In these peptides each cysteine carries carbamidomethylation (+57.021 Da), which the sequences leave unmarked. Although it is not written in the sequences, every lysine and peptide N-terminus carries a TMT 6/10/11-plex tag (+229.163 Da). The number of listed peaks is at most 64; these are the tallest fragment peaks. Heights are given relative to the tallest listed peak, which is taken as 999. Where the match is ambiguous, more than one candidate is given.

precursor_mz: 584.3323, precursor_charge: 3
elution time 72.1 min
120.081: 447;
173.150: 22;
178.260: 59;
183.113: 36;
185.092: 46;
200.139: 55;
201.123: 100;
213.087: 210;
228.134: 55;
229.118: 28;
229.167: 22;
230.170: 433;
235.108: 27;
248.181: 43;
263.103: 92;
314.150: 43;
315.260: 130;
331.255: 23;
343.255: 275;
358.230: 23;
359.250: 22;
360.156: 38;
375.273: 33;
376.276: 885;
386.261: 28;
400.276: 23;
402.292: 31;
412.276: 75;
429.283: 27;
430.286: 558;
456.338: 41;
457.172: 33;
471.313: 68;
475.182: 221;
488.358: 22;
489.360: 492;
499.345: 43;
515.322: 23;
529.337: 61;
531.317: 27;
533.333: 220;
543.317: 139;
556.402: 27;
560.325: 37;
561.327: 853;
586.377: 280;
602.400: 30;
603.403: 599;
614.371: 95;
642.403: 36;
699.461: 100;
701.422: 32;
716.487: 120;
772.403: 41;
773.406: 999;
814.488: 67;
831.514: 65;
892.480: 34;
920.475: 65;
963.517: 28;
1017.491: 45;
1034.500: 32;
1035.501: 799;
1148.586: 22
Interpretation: ISMPDFDLNLK
ID confidence: 99%
Other candidates: none found
PTMs: only the fixed ones
Elemental formula: C74[13C]8H133N15[15N]2O22S
Mass error: +0.6 ppm
Intensity explained: 89%
Backbone bonds with an ion: 9 of 10
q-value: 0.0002
Residues the ladder does not order: P4-D5
Assignments: 120.08 (immonium F); 185.09 (internal-PD-CO); 200.14 (internal-LN-CO); 201.12 (internal-DL-CO); 213.09 (internal-PD); 228.13 (internal-LN); 229.12 (internal-DL); 230.17 (whole tag); 235.11 (internal-DF-CO); 263.10 (internal-DF); 315.26 (a1); 343.26 (b1); 359.25 (y1-NH3); 360.16 (internal-PDF); 376.28 (y1); 402.29 (a2); 412.28 (b2-H2O); 430.29 (b2); 475.18 (internal-PDFD); 489.36 (y2); 533.33 (a3); 543.32 (b3-H2O); 561.33 (b3); 586.38 (y3-NH3); 603.40 (y3); 699.46 (y4-NH3); 716.49 (y4); 773.41 (b5); 814.49 (y5-NH3); 831.51 (y5); 892.48 (a6); 920.48 (b6); 1017.49 (b7-H2O); 1035.50 (b7); 1148.59 (b8)

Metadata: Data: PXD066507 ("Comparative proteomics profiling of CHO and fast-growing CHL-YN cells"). Sample: Cricetulus griseus. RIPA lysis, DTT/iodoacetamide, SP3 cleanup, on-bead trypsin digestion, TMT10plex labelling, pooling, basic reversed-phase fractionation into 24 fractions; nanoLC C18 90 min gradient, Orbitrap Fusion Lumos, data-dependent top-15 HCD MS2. Sample conditions: tmt channels: CHO-K1-IgG cells, CHL-YN-IgG cells, lung tissue (triplicates); fraction: 12. Proteolytic enzyme: trypsin. The instrument was Orbitrap Fusion Lumos, and the fragmentation method was HCD.